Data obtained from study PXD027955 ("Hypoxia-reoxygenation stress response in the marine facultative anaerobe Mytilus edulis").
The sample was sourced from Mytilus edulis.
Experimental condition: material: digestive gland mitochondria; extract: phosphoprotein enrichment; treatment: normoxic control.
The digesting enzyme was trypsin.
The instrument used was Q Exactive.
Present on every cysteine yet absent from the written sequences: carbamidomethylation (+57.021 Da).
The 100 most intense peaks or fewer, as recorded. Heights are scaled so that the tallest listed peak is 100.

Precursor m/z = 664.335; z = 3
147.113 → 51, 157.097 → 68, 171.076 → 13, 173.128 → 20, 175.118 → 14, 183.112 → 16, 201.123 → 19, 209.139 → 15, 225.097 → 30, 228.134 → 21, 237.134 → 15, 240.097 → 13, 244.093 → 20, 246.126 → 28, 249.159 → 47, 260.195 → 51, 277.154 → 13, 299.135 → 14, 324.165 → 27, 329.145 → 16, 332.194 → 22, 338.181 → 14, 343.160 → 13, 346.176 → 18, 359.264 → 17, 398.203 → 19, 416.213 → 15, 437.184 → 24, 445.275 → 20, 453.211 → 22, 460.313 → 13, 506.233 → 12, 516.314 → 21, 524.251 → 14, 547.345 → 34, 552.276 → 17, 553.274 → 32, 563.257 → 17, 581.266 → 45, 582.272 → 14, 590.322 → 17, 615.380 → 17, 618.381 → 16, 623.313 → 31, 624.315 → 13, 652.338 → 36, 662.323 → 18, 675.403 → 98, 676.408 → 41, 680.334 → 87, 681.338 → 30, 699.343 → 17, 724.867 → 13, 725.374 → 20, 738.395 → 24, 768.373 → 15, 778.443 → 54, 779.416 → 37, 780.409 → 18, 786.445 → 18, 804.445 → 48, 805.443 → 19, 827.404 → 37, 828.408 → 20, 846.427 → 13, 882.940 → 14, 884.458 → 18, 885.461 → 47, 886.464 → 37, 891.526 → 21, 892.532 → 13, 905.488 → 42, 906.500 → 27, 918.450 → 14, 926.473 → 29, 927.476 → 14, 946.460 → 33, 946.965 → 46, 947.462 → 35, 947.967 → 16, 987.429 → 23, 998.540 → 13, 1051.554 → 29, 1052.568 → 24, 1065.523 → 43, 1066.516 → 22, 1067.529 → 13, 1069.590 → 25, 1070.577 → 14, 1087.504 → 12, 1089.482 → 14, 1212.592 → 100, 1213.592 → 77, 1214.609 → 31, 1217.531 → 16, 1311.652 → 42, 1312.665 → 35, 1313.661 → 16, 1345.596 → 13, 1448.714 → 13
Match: VGADLSHVFCTEGASTVIK
ID confidence: secure
Molecular formula: C86H139N23O29S
Intensity explained: 56%
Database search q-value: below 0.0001
Measured neutral mass: 1989.983 Da
Stretches of unproven order: none
Fragment matches: 147.113 y(1), 157.097 b(2), 173.128 internal LS-28, 183.112 internal LS-18, 201.123 internal LS, 209.139 internal HV-28, 225.097 internal SH, 228.134 b(3), 237.134 internal HV, 244.093 internal GAD, 260.195 y(2), 324.165 internal SHV, 338.181 internal LSH, 343.160 b(4), 359.264 y(3), 453.211 internal DLSH, 460.313 y(4), 547.345 y(5), 618.381 y(6), 652.338 a(7), 662.323 b(7)-18, 675.403 y(7), 676.408 y(7) isotope, 680.334 b(7), 681.338 b(7) isotope, 724.867 y(13)^2, 725.374 y(13)^2 isotope, 768.373 y(14)^2, 804.445 y(8), 805.443 y(8) isotope, 905.488 y(9), 906.500 y(9) isotope, 926.473 b(9), 927.476 b(9) isotope, 946.460 y(18)^2, 946.965 y(18)^2 isotope, 947.462 y(18)^2 2nd isotope, 947.967 y(18)^2 3rd isotope, 1065.523 y(10), 1212.592 y(11), 1213.592 y(11) isotope, 1311.652 y(12), 1312.665 y(12) isotope, 1313.661 y(12) 2nd isotope, 1448.714 y(13)